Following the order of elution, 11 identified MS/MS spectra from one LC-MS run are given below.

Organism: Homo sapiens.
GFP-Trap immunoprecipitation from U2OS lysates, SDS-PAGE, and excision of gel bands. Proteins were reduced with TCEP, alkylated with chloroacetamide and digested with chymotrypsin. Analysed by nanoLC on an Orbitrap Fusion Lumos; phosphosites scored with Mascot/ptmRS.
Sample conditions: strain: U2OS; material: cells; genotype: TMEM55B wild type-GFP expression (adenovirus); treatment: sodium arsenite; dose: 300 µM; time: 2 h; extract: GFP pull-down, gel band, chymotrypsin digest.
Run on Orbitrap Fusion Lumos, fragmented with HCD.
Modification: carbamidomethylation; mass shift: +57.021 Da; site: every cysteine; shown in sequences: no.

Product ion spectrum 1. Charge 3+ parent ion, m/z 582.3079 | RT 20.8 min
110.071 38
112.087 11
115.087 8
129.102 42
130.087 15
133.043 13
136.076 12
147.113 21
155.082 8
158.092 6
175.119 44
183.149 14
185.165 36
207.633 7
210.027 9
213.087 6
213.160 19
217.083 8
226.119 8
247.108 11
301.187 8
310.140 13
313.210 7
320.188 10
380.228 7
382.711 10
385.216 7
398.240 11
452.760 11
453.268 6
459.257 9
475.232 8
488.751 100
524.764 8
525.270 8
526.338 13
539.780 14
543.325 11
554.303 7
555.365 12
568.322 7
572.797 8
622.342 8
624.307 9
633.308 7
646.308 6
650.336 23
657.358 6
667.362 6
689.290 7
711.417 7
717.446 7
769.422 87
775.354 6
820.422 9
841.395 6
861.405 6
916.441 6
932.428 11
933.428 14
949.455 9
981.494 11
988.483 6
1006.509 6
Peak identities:
m/z 488.751: b9(2+)
m/z 769.422: y7
m/z 175.119: y1
m/z 650.336: b6-NH3
m/z 539.780: y10(2+)
m/z 310.140: int PPD
m/z 981.494: y9
m/z 543.325: y5
m/z 112.087: immonium R-NH3
m/z 382.711: b7(2+)
m/z 226.119: int PGA
m/z 385.216: y7(2+)
m/z 313.210: b2
m/z 667.362: b6
m/z 158.092: y1-NH3
Suggested sequence: RREPGAPPDPETPAVR, probable

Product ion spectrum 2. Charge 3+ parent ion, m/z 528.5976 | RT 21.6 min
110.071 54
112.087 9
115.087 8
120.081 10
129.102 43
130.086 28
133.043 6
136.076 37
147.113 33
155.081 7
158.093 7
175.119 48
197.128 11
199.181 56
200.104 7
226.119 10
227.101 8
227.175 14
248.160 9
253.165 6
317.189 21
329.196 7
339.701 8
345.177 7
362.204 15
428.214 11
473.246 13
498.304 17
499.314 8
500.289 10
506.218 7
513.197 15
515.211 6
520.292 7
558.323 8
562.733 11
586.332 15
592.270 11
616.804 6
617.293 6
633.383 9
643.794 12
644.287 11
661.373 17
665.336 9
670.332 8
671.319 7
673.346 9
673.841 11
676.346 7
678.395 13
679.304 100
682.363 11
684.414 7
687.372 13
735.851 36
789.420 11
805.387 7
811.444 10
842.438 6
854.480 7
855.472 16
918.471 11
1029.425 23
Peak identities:
m/z 679.304: y12(2+)
m/z 199.181: a2
m/z 175.119: y1
m/z 735.851: y13(2+)
m/z 1029.425: y9
m/z 227.175: b2
m/z 643.794: y11(2+)
m/z 112.087: immonium R-NH3
m/z 506.218: y9-H2O(2+)
m/z 158.093: y1-NH3
m/z 329.196: int ATR
m/z 133.043: immonium C(cam)
m/z 515.211: y9(2+)
Suggested sequence: LLATRPCCGPGPER, probable

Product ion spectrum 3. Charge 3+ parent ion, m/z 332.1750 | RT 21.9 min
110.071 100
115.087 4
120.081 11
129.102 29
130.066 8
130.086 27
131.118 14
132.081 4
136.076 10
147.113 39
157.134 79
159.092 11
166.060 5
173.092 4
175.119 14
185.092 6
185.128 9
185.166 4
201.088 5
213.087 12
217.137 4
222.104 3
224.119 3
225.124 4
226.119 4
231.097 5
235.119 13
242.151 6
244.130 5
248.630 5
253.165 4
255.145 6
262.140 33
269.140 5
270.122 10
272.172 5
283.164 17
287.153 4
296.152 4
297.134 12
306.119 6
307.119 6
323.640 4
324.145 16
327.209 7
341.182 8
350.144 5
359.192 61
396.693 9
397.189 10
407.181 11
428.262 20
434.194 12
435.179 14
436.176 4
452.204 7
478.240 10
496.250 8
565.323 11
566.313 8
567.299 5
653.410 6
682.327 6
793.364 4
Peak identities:
m/z 110.071: immonium H
m/z 157.134: a2
m/z 359.192: y3
m/z 147.113: y1
m/z 262.140: y2
m/z 129.102: y1-H2O
m/z 130.086: y1-NH3
m/z 324.145: int WH
m/z 235.119: int HP
m/z 213.087: int PD
m/z 159.092: immonium W
m/z 478.240: y4-H2O
m/z 397.189: y6-NH3(2+)
m/z 396.693: y6-H2O(2+)
m/z 185.128: b2
m/z 341.182: y3-H2O
m/z 496.250: y4
m/z 452.204: int QWH
m/z 242.151: int LQ
m/z 682.327: y5
m/z 185.092: int PD-CO
m/z 248.630: y4(2+)
m/z 244.130: y2-H2O
m/z 350.144: int HPD
m/z 793.364: y6-NH3
m/z 296.152: int WH-CO
Suggested sequence: ALQWHPDK, confident

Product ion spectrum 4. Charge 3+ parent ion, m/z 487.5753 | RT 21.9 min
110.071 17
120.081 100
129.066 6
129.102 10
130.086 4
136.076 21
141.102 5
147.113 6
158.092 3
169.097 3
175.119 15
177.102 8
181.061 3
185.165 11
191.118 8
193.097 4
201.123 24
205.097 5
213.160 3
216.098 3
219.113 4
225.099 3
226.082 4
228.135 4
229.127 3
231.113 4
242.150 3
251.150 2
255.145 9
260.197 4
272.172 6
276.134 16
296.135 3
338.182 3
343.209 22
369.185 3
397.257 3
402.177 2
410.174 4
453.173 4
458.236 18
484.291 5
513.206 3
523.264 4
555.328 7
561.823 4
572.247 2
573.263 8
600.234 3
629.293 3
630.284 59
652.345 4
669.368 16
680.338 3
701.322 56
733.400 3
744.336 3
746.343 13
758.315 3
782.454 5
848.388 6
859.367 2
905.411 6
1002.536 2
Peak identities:
m/z 136.076: immonium Y
m/z 110.071: immonium H
m/z 669.368: y6
m/z 129.102: y1-H2O
m/z 555.328: y5
m/z 147.113: y1
m/z 484.291: y4
m/z 782.454: y7
m/z 652.345: y6-NH3
m/z 130.086: y1-NH3
m/z 260.197: y2
m/z 226.082: b2-H2O
m/z 397.257: y3
m/z 216.098: a2
m/z 1002.536: y9
Suggested sequence: ENNTGYINASHIK, confident

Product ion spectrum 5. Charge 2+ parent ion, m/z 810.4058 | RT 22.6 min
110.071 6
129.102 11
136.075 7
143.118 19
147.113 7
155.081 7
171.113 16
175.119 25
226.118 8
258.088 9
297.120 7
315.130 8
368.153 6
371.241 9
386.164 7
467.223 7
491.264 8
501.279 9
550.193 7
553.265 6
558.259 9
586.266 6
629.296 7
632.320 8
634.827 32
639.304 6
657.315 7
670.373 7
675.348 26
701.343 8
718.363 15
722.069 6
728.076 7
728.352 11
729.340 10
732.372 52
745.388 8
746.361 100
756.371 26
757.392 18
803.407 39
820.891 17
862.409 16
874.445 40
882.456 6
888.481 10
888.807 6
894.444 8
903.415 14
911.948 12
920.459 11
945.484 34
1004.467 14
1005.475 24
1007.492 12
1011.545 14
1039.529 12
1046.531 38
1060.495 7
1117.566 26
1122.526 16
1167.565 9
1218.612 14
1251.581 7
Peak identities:
m/z 746.361: b9
m/z 732.372: y7
m/z 874.445: y9
m/z 803.407: y8
m/z 1046.531: y11
m/z 945.484: y10
m/z 675.348: y6
m/z 1117.566: y12
m/z 143.118: a2
m/z 171.113: b2
m/z 1218.612: y13
m/z 728.352: b9-H2O
m/z 129.102: y1-H2O
m/z 491.264: y4
m/z 226.118: int AGP
m/z 147.113: y1
m/z 155.081: int GP
m/z 657.315: b8-H2O
Suggested sequence: VASGSTATAAAGPSCALK, confident

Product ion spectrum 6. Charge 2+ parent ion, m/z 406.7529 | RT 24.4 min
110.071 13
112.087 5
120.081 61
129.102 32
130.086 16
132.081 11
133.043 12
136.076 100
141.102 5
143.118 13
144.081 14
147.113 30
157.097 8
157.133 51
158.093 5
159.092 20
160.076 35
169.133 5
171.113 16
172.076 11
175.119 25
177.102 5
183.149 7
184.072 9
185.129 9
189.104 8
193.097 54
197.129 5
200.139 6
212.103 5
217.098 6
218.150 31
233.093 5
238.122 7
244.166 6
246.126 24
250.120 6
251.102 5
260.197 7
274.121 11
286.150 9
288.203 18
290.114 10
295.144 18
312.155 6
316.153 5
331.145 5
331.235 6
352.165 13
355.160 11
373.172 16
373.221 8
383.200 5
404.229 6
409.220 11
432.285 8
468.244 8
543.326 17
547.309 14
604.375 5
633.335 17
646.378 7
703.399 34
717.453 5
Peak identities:
m/z 129.102: y1-H2O
m/z 147.113: y1
m/z 130.086: y1-NH3
m/z 286.150: b2
m/z 260.197: y2
m/z 331.235: y3
m/z 383.200: b3
m/z 112.087: immonium R-NH3
Suggested sequence: REPVAIK, probable

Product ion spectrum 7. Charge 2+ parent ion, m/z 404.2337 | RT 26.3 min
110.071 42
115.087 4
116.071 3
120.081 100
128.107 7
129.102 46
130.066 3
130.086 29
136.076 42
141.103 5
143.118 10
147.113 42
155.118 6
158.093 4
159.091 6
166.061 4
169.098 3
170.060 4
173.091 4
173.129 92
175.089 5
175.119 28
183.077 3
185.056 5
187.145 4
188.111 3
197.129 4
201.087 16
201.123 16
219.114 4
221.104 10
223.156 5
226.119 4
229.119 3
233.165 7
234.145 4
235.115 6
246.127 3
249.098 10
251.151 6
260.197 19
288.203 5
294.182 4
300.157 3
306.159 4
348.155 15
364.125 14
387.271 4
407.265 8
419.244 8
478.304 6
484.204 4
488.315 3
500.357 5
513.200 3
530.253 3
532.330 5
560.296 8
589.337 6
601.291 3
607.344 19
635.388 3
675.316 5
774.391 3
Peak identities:
m/z 120.081: immonium F
m/z 173.129: a2
m/z 129.102: y1-H2O
m/z 147.113: y1
m/z 130.086: y1-NH3
m/z 260.197: y2
m/z 607.344: y5
m/z 201.087: int EA
m/z 201.123: b2
m/z 348.155: int EAF
m/z 407.265: y3
m/z 478.304: y4
m/z 589.337: y5-H2O
m/z 173.091: int EA-CO
m/z 219.114: int AF
m/z 229.119: int VE
m/z 300.157: int VEA
m/z 183.077: int EA-H2O
Suggested sequence: TVEAFLK, confident

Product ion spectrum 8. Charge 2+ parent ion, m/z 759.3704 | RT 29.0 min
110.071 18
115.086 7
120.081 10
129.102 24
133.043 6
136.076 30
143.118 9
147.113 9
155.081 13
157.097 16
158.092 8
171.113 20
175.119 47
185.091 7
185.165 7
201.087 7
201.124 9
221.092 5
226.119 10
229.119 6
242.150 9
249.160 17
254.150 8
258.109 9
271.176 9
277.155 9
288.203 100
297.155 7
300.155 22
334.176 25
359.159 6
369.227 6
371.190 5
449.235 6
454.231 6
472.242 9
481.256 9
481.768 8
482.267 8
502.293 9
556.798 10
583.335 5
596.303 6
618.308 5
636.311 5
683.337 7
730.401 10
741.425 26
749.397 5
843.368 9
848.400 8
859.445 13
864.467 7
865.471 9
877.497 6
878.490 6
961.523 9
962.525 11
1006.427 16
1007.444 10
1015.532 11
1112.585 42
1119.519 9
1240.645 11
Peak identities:
m/z 136.076: immonium Y
m/z 129.102: y1-H2O
m/z 300.155: b3
m/z 171.113: b2
m/z 1006.427: y9
m/z 120.081: immonium F
m/z 147.113: y1
m/z 143.118: a2
m/z 1119.519: y10
m/z 843.368: y8
m/z 683.337: y7
m/z 449.235: y5
m/z 133.043: immonium C(cam)
m/z 596.303: y6
Suggested sequence: VAEVIYCSFGGTSK, confident
Probably co-isolated: IYGAPGVEFTGLHR/2 at m/z 758.90, with y1 175.119, b2 277.155, b3 334.176, y5 583.335, y6 730.401, y7 859.445, y9 1015.532, y10 1112.585, y12 1240.645

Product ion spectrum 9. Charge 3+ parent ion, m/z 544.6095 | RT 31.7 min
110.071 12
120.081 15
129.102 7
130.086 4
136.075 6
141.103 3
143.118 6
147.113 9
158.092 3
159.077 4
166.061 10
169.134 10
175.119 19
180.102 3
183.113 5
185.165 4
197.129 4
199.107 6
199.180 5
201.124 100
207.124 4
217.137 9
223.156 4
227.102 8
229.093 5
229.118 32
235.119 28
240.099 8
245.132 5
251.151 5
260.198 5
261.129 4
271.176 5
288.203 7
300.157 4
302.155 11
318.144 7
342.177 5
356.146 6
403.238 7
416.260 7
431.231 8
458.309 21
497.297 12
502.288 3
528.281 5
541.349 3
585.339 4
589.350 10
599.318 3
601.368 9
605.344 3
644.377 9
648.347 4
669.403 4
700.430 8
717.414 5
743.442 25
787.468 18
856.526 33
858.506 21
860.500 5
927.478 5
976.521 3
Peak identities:
m/z 458.309: y4
m/z 175.119: y1
m/z 589.350: y5
m/z 431.231: b4
m/z 403.238: a4
m/z 288.203: y2
m/z 318.144: b3
m/z 717.414: y6
m/z 271.176: y2-NH3
m/z 528.281: b5
m/z 261.129: b2
m/z 197.129: b2-CH4SO
m/z 158.092: y1-NH3
Suggested sequence: IM[+15.9949]GIPEEEQMGLLR, probable
Probably co-isolated: DLASVNNLLK/2 at m/z 543.81, with y1 147.113, b2 229.118, y2 260.198, b3 300.157, y5 601.368, y7 787.468, y8 858.506

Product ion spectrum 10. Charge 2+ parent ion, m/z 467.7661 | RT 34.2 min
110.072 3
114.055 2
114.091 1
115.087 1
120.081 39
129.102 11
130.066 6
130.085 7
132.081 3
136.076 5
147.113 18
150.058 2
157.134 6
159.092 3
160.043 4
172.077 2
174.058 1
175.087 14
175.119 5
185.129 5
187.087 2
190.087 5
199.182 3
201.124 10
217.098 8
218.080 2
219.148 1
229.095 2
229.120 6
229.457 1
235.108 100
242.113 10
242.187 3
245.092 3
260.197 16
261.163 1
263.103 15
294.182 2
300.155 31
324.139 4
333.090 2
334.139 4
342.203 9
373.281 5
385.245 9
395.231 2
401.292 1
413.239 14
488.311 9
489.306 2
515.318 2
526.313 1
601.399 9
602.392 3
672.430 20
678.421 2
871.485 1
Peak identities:
m/z 235.108: a2
m/z 120.081: immonium F
m/z 300.155: int AID
m/z 672.430: y6
m/z 147.113: y1
m/z 260.197: y2
m/z 263.103: b2
m/z 413.239: int AIDI
m/z 129.102: y1-H2O
m/z 201.124: int ID-CO
m/z 601.399: y5
m/z 488.311: y4
m/z 342.203: int IDI
m/z 130.085: y1-NH3
m/z 157.134: int AI-CO
m/z 229.120: int ID
m/z 373.281: y3
m/z 185.129: int AI
m/z 334.139: b3
m/z 242.187: y2-H2O
m/z 245.092: b2-H2O
Suggested sequence: DFAIDIIK, confident

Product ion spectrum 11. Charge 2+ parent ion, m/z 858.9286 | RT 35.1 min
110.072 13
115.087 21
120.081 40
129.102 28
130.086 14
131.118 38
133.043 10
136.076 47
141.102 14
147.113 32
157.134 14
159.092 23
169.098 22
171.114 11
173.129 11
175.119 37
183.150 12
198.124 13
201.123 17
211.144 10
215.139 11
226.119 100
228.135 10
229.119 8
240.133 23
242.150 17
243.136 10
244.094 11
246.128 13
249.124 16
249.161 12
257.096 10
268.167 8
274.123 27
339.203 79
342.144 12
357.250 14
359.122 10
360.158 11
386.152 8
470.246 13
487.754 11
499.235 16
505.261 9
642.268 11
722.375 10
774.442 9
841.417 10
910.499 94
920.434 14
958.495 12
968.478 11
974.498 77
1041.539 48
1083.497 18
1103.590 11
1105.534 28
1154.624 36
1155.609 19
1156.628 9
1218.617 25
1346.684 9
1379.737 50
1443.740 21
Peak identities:
m/z 910.499: y8-CH4SO
m/z 339.203: int PQL
m/z 974.498: y8
m/z 1379.737: y12-CH4SO
m/z 1041.539: y9-CH4SO
m/z 175.119: y1
m/z 1154.624: y10-CH4SO
m/z 1105.534: y9
m/z 274.123: b2
m/z 1218.617: y10
m/z 1443.740: y12
m/z 1083.497: b9-NH3
m/z 499.235: b4
m/z 246.128: a2
m/z 470.246: int PQLM
m/z 487.754: y8(2+)
m/z 133.043: immonium C(cam)
m/z 722.375: y12(2+)
m/z 1346.684: y11
m/z 386.152: int CPQ
Suggested sequence: LCPQLMPM[+15.9949]LEEALR, probable